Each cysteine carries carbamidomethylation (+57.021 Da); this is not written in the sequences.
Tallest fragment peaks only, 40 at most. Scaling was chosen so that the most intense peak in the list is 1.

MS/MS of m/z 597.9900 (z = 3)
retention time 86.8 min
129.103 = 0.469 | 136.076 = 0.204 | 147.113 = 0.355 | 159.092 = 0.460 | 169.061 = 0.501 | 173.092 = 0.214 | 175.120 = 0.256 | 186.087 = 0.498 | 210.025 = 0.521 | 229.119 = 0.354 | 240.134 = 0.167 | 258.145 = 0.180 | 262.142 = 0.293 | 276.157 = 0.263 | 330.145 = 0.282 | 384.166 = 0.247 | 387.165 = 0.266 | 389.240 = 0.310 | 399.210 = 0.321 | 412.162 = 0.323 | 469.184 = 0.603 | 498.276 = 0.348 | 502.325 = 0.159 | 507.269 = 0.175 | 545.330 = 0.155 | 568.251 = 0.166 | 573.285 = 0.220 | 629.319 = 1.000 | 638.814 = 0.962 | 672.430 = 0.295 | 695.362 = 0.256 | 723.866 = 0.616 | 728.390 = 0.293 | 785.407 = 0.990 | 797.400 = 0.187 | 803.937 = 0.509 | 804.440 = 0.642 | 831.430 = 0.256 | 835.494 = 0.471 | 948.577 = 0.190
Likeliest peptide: GQSEADQKIYAVIIEK - high, 99%
Elemental formula: C79H130N20O27
Calculated mass: 1790.9414 Da
Precursor mass error: +3.8 ppm
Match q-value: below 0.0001
Protein match: DAF-16/FOXO Controlled, germline Tumor affecting (dct-16, Q9XX57)
Taxon: Caenorhabditis elegans
Measured neutral mass: 1790.948 Da
Order not fixed by the main ion series: G1-Q2, S3-K8, A11-V12
What each peak is:
147.113: y1
276.157: y2
389.240: y3
502.325: y4
672.430: y6
835.494: y7
948.577: y8
803.937: y14^2
186.087: b2
129.103: y1-H2O
258.145: y2-H2O
169.061: b2-NH3
136.076: Y immonium
804.440: y14^2 iso1

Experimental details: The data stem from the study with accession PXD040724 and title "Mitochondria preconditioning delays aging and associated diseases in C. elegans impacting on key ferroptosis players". The material is from Caenorhabditis elegans. Conditions of this sample: material: whole worms; extract: tryptic digest of worm lysate. Cleaved with trypsin. Note that the instrument was Q Exactive.